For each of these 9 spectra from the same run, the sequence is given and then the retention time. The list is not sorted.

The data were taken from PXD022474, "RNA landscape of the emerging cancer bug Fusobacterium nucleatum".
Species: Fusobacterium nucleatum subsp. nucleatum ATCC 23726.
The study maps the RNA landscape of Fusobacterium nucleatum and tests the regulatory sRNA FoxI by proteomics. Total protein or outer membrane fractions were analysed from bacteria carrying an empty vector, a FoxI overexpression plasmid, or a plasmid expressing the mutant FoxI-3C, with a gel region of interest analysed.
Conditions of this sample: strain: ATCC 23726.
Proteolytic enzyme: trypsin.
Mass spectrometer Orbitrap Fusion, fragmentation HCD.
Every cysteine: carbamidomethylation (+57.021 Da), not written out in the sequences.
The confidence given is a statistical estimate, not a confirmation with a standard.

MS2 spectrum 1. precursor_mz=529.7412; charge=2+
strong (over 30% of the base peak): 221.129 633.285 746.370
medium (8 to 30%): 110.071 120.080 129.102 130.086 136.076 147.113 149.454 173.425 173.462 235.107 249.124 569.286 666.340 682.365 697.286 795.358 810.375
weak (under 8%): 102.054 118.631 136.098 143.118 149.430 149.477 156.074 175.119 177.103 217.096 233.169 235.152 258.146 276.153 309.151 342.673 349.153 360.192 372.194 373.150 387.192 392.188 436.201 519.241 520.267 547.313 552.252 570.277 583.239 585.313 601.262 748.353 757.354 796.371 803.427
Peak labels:
m/z 175.119: y1
m/z 436.201: y3
m/z 583.239: y4
m/z 697.286: y5
m/z 810.375: y6
m/z 249.124: b2
m/z 519.241: y4-CH4SO
m/z 633.285: y5-CH4SO
m/z 746.370: y6-CH4SO
m/z 221.129: a2
m/z 120.080: imm F
Putative peptide: TFLNM[+15.9949]NM[+15.9949]R
P(correct): 99%
Eluted at 22.8 min

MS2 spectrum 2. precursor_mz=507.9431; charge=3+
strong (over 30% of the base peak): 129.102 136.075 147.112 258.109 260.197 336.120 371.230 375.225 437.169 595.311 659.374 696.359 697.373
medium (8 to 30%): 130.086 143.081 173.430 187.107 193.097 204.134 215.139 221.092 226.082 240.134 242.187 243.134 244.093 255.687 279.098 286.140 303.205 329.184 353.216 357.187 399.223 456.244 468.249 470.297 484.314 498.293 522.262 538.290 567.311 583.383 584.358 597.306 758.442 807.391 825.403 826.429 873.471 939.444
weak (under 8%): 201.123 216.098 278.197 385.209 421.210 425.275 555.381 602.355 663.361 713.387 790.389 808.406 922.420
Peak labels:
m/z 147.112: y1
m/z 260.197: y2
m/z 375.225: y3
m/z 538.290: y4
m/z 595.311: y5
m/z 696.359: y6
m/z 825.403: y7
m/z 939.444: y8
m/z 242.187: b2
m/z 371.230: b3
m/z 484.314: b4
m/z 583.383: b5
m/z 129.102: y1-H2O
m/z 130.086: y1-NH3
m/z 807.391: y7-H2O
m/z 922.420: y8-NH3
m/z 353.216: b3-H2O
m/z 193.097: internal-GY-CO
m/z 215.139: internal-EI-CO
m/z 216.098: internal-NE-CO
m/z 221.092: internal-GY
m/z 226.082: internal-NE-H2O
m/z 243.134: internal-EI
m/z 244.093: internal-NE
m/z 279.098: internal-YD
m/z 336.120: internal-GYD
m/z 437.169: internal-TGYD
m/z 456.244: internal-EIVN
m/z 470.297: internal-KEIV
m/z 136.075: imm Y
Putative peptide: IKEIVNETGYDIK
P(correct): 99%
Eluted at 24.0 min

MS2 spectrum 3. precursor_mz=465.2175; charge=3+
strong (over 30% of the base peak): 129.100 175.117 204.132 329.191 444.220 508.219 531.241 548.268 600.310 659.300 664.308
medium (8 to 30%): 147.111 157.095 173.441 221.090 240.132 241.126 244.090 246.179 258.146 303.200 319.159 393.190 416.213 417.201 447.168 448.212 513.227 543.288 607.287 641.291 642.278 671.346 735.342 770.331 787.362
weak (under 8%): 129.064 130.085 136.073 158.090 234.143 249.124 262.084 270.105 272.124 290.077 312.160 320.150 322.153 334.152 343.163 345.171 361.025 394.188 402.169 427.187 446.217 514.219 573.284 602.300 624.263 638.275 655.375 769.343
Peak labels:
m/z 175.117: y1
m/z 322.153: y2
m/z 393.190: y3
m/z 508.219: y4
m/z 607.287: y5
m/z 664.308: y6
m/z 735.342: y7
m/z 258.146: b2
m/z 345.171: b3
m/z 416.213: b4
m/z 531.241: b5
m/z 659.300: b6
m/z 787.362: b8
m/z 394.188: b8²⁺
m/z 158.090: y1-NH3
m/z 329.191: y3-CH4SO
m/z 444.220: y4-CH4SO
m/z 543.288: y5-CH4SO
m/z 600.310: y6-CH4SO
m/z 671.346: y7-CH4SO
m/z 624.263: y12-H2O²⁺
m/z 240.132: b2-H2O
m/z 513.227: b5-H2O
m/z 514.219: b5-NH3
m/z 641.291: b6-H2O
m/z 642.278: b6-NH3
m/z 769.343: b8-H2O
m/z 770.331: b8-NH3
m/z 272.124: internal-GVD
m/z 343.163: internal-AGVD
Putative peptide: KESADQAGVDAM[+15.9949]R
P(correct): 99%
Eluted at 15.7 min

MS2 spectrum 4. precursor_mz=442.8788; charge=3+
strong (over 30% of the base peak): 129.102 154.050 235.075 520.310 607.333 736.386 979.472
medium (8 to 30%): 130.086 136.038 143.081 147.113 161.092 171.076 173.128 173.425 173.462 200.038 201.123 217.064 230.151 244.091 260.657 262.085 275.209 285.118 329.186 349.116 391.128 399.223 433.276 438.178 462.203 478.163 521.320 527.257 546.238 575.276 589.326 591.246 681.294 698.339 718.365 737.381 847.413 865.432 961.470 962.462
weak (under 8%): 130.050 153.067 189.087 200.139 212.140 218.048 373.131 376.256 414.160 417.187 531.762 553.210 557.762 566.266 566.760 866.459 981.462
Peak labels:
m/z 147.113: y1
m/z 275.209: y2
m/z 376.256: y3
m/z 433.276: y4
m/z 520.310: y5
m/z 260.657: y5²⁺
m/z 607.333: y6
m/z 736.386: y7
m/z 865.432: y8
m/z 979.472: y9
m/z 201.123: b2
m/z 462.203: b4
m/z 591.246: b5
m/z 129.102: y1-H2O
m/z 130.086: y1-NH3
m/z 589.326: y6-H2O
m/z 718.365: y7-H2O
m/z 847.413: y8-H2O
m/z 961.470: y9-H2O
m/z 173.128: a2
m/z 212.140: internal-TK-H2O
m/z 217.064: internal-SM[+15.9949]-H2O
m/z 230.151: internal-TK
m/z 235.075: internal-SM[+15.9949]
m/z 244.091: internal-NE
m/z 262.085: internal-M[+15.9949]N
m/z 349.116: internal-SM[+15.9949]N
m/z 391.128: internal-M[+15.9949]NE
m/z 478.163: internal-SM[+15.9949]NE
Putative peptide: ISM[+15.9949]NEESSGTKK
P(correct): 99%
Eluted at 13.6 min

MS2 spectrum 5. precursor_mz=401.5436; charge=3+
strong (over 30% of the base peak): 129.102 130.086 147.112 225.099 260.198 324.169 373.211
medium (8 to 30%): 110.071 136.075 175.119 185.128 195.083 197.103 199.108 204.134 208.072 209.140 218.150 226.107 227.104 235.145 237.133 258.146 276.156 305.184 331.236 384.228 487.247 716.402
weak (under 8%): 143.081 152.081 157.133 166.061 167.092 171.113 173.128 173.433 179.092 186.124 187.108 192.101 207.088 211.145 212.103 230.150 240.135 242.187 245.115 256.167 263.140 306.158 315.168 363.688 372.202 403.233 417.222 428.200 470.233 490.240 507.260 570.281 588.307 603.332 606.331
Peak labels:
m/z 147.112: y1
m/z 276.156: y2
m/z 373.211: y3
m/z 187.108: y3²⁺
m/z 487.247: y4
m/z 716.402: y6
m/z 225.099: b2
m/z 324.169: b3
m/z 129.102: y1-H2O
m/z 130.086: y1-NH3
m/z 258.146: y2-H2O
m/z 470.233: y4-NH3
m/z 207.088: b2-H2O
m/z 306.158: b3-H2O
m/z 197.103: a2
m/z 199.108: internal-PE-CO
m/z 209.140: internal-HV-CO
m/z 212.103: internal-NP
m/z 227.104: internal-PE
m/z 230.150: internal-TK
m/z 235.145: internal-VY-CO
m/z 237.133: internal-HV
m/z 263.140: internal-VY
m/z 507.260: internal-YTKN
m/z 110.071: imm H
m/z 136.075: imm Y
Putative peptide: SHVYTKNPEK
P(correct): 99%
Eluted at 13.8 min

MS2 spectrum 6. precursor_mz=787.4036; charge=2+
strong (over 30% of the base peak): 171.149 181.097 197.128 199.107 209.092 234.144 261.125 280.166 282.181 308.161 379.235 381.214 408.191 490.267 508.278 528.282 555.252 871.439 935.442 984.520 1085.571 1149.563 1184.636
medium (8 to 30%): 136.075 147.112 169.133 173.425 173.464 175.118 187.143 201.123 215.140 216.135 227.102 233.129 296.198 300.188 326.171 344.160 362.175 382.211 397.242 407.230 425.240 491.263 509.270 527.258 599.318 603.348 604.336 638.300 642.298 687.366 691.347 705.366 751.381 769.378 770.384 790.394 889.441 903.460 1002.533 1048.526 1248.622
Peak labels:
m/z 147.112: y1
m/z 234.144: y2
m/z 381.214: y3
m/z 528.282: y4
m/z 691.347: y5
m/z 935.442: y7
m/z 1048.526: y8
m/z 1149.563: y9
m/z 1248.622: y10
m/z 227.102: b2
m/z 326.171: b3
m/z 425.240: b4
m/z 216.135: y2-H2O
m/z 770.384: y6-H2O
m/z 871.439: y7-CH4SO
m/z 984.520: y8-CH4SO
m/z 1085.571: y9-CH4SO
m/z 1184.636: y10-CH4SO
m/z 209.092: b2-H2O
m/z 308.161: b3-H2O
m/z 407.230: b4-H2O
m/z 508.278: b5-H2O
m/z 199.107: a2
m/z 397.242: a4
m/z 296.198: internal-PVV
m/z 362.175: internal-TIM[+15.9949]
m/z 408.191: internal-PYF
m/z 136.075: imm Y
Putative peptide: EPVVTIM[+15.9949]PYFFSK
P(correct): 99%
Eluted at 33.9 min

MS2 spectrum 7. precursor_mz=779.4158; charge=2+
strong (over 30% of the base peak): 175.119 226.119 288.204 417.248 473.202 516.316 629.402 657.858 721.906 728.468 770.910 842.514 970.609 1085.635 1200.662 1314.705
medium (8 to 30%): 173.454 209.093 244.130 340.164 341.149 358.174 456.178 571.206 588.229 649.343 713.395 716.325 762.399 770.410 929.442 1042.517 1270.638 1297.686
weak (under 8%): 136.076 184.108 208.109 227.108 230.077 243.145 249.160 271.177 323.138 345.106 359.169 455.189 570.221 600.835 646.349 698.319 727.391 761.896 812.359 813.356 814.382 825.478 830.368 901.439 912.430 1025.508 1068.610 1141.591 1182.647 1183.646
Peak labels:
m/z 175.119: y1
m/z 288.204: y2
m/z 417.248: y3
m/z 516.316: y4
m/z 629.402: y5
m/z 728.468: y6
m/z 842.514: y7
m/z 970.609: y8
m/z 1085.635: y9
m/z 1200.662: y10
m/z 600.835: y10²⁺
m/z 1314.705: y11
m/z 657.858: y11²⁺
m/z 721.906: y12²⁺
m/z 244.130: b2
m/z 358.174: b3
m/z 473.202: b4
m/z 588.229: b5
m/z 716.325: b6
m/z 830.368: b7
m/z 929.442: b8
m/z 1042.517: b9
m/z 1141.591: b10
m/z 1270.638: b11
m/z 271.177: y2-NH3
m/z 1068.610: y9-NH3
m/z 1182.647: y10-H2O
m/z 1183.646: y10-NH3
m/z 1297.686: y11-NH3
m/z 649.343: y11-NH3²⁺
m/z 713.395: y12-NH3²⁺
m/z 226.119: b2-H2O
m/z 340.164: b3-H2O
m/z 341.149: b3-NH3
m/z 455.189: b4-H2O
m/z 456.178: b4-NH3
m/z 570.221: b5-H2O
m/z 571.206: b5-NH3
m/z 698.319: b6-H2O
m/z 812.359: b7-H2O
m/z 901.439: a8
m/z 770.410: precursor-H2O²⁺
m/z 770.910: precursor-NH3²⁺
m/z 230.077: internal-ND
m/z 243.145: internal-KN
m/z 345.106: internal-NDD
m/z 813.356: b7-H2O+i
Putative peptide: DKNDDKNVIVEIR
P(correct): 99%
Eluted at 23.3 min

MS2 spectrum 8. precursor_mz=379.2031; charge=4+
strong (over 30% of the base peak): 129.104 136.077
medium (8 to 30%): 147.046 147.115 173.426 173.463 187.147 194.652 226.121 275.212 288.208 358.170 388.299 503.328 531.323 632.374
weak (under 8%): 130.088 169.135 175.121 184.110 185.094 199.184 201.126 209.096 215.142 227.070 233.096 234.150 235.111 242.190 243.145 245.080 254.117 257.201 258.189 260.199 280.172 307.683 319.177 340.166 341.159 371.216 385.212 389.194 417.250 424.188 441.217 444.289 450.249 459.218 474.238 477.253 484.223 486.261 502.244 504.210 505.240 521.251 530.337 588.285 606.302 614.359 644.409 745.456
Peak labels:
m/z 147.115: y1
m/z 275.212: y2
m/z 388.299: y3
m/z 194.652: y3²⁺
m/z 503.328: y4
m/z 632.374: y5
m/z 745.456: y6
m/z 129.104: y1-H2O
m/z 130.088: y1-NH3
m/z 257.201: y2-H2O
m/z 258.189: y2-NH3
m/z 614.359: y5-H2O
m/z 307.683: y5-H2O²⁺
m/z 504.210: b4-NH3
m/z 459.218: internal-TIED
m/z 486.261: internal-EDLK
m/z 136.077: imm Y
Putative peptide: YNKDFTIEDLKK
P(correct): 99%
Eluted at 23.8 min

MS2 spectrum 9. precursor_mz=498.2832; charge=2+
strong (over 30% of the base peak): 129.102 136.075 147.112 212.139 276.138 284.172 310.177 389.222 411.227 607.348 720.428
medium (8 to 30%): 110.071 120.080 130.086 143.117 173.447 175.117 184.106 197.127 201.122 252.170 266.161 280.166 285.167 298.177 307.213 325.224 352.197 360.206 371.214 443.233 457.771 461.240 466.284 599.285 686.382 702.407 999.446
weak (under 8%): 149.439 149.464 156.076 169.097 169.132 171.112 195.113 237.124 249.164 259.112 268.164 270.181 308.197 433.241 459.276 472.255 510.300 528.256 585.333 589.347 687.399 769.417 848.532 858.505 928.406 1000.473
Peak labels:
m/z 147.112: y1
m/z 310.177: y2
m/z 411.227: y3
m/z 510.300: y4
m/z 607.348: y5
m/z 720.428: y6
m/z 848.532: y7
m/z 276.138: b2
m/z 389.222: b3
m/z 585.333: b5
m/z 686.382: b6
m/z 129.102: y1-H2O
m/z 130.086: y1-NH3
m/z 702.407: y6-H2O
m/z 212.139: b2-CH4SO
m/z 259.112: b2-NH3
m/z 325.224: b3-CH4SO
m/z 371.214: b3-H2O
m/z 284.172: b5-H2O²⁺
m/z 466.284: precursor-CH4SO²⁺
m/z 169.132: internal-PV-CO
m/z 197.127: internal-PV
m/z 201.122: internal-VT
m/z 280.166: internal-PVT-H2O
m/z 298.177: internal-PVT
m/z 461.240: internal-PVTY
m/z 136.075: imm Y
Putative peptide: M[+15.9949]KLPVTYK
P(correct): 99%
Eluted at 20.7 min